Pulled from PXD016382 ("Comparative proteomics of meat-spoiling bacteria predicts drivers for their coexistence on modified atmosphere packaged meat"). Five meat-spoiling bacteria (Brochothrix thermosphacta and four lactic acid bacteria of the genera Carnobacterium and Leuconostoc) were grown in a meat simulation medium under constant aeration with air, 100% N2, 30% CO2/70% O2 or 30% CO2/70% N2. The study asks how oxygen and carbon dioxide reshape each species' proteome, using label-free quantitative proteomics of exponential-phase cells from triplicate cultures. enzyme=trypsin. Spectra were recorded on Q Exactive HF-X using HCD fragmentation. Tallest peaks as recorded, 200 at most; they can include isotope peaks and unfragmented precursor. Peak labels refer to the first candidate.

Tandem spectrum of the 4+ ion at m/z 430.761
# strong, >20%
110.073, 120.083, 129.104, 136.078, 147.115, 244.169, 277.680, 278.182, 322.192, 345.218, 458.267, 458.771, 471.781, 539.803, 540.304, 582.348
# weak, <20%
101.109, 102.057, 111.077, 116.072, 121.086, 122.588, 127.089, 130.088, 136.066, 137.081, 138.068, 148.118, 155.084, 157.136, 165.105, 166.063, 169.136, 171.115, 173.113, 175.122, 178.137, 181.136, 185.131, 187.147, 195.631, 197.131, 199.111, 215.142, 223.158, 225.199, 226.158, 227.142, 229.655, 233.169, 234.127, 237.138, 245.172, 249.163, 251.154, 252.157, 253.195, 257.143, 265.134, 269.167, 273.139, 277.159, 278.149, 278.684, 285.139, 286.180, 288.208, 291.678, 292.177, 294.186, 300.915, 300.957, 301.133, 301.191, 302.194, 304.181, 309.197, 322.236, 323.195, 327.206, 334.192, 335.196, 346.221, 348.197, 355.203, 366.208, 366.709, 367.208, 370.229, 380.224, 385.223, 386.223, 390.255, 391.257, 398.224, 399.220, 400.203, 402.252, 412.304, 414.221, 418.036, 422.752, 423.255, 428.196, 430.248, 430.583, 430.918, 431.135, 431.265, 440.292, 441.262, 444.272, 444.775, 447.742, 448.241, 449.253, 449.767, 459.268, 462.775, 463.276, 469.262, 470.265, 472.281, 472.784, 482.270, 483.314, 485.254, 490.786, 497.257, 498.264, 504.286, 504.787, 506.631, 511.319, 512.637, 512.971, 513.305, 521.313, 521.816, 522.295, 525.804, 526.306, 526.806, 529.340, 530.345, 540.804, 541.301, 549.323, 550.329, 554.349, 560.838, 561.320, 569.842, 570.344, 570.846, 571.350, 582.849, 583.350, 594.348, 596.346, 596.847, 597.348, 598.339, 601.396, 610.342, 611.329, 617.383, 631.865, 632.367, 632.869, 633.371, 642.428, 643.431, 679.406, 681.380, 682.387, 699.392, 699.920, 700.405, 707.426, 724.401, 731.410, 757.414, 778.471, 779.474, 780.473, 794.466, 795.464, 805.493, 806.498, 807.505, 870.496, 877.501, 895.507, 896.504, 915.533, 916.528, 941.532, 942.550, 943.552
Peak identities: 147.115 [y(1) +K]; 244.169 [y(2) +P]; 122.588 [y(2)^2]; 345.218 [y(3) +T]; 173.113 [y(3)^2]; 229.655 [y(4)^2 +I]; 529.340 [y(5) +A]; 642.428 [y(6) +I]; 805.493 [y(7) +Y]; 942.550 [y(8) +H]; 471.781 [y(8)^2]; 521.313 [y(9)^2 +V]; 569.842 [y(10)^2 +P]; 699.920 [y(12)^2 +FL]; 512.637 [y(13)^3 +H]; 185.131 [b(2) +AL]; 322.192 [b(3) +H]; 469.262 [b(4) +F]; 582.348 [b(5) +L]; 291.678 [b(5)^2]; 679.406 [b(6) +P]; 778.471 [b(7) +V]; 915.533 [b(8) +H]; 458.267 [b(8)^2]; 539.803 [b(9)^2 +Y]; 596.346 [b(10)^2 +I]; 631.865 [b(11)^2 +A]; 129.104 [y(1)-18]; 130.088 [y(1)-17]; 226.158 [y(2)-18]; 227.142 [y(2)-17]; 327.206 [y(3)-18]; 440.292 [y(4)-18]; 462.775 [y(8)-18^2]; 560.838 [y(10)-18^2]; 617.383 [y(11)-18^2]; 304.181 [b(3)-18]; 157.136 [a(2)]; 554.349 [a(5)]; 169.136 [int(PV-28)]; 171.115 [int(TP-28)]; 187.147 [int(IT-28)]; 197.131 [int(PV)]; 199.111 [int(TP)]; 215.142 [int(IT)]; 223.158 [int(LH-28)]; 237.138 [int(VH)]; 249.163 [int(YI-28)]; 251.154 [int(LH)]; 257.143 [int(HF-28)]; 273.139 [int(HY-28)]; 277.159 [int(YI)]; 285.139 [int(HF)]; 286.180 [int(AIT)]; 301.133 [int(HY)]; 334.192 [int(PVH)]; 348.197 [int(YIA)]; 398.224 [int(LHF)]; 400.203 [int(VHY)]; 414.221 [int(HYI)]; 485.254 [int(HYIA)]; 497.257 [int(PVHY)]; 610.342 [int(PVHYI)]; 681.380 [int(PVHYIA)]; 101.109 [imm K]; 110.073 [imm H]; 120.083 [imm F]; 136.078 [imm Y]; 111.077 [imm H iso1]; 121.086 [imm F iso1]; 137.081 [imm Y iso1]; 148.118 [y(1) iso1]; 245.172 [y(2) iso1]; 252.157 [int(LH) iso1]; 292.177 [b(5)^2 iso1]; 323.195 [b(3) iso1]; 335.196 [int(PVH) iso1]; 346.221 [y(3) iso1]; 458.771 [b(8)^2 iso1]; 463.276 [y(8)-18^2 iso1]; 470.265 [b(4) iso1]; 472.281 [y(8)^2 iso1]; 472.784 [y(8)^2 iso2]; 498.264 [int(PVHY) iso1]; 512.971 [y(13)^3 iso1]; 513.305 [y(13)^3 iso2]; 521.816 [y(9)^2 iso1]; 530.345 [y(5) iso1]; 540.304 [b(9)^2 iso1]; 540.804 [b(9)^2 iso2]; 541.301 [b(9)^2 iso3]; 570.344 [y(10)^2 iso1]; 570.846 [y(10)^2 iso2]; 571.350 [y(10)^2 iso3]; 583.350 [b(5) iso1]; 596.847 [b(10)^2 iso1]; 597.348 [b(10)^2 iso2]; 632.367 [b(11)^2 iso1]; 632.869 [b(11)^2 iso2]; 633.371 [b(11)^2 iso3]; 643.431 [y(6) iso1]; 682.387 [int(PVHYIA) iso1]; 779.474 [b(7) iso1]; 780.473 [b(7) iso2]; 806.498 [y(7) iso1]; 807.505 [y(7) iso2]; 943.552 [y(8) iso1]
Suggested sequence: ALHFLPVHYIAITPK (prob. 0.99)
Mods: none; Molecular formula: C85H130N20O18; Calculated mass: 1718.9872 Da; Intensity explained: 74%; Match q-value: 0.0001; Neutral mass: 1719.015 Da; Order taken from the database: A1-L2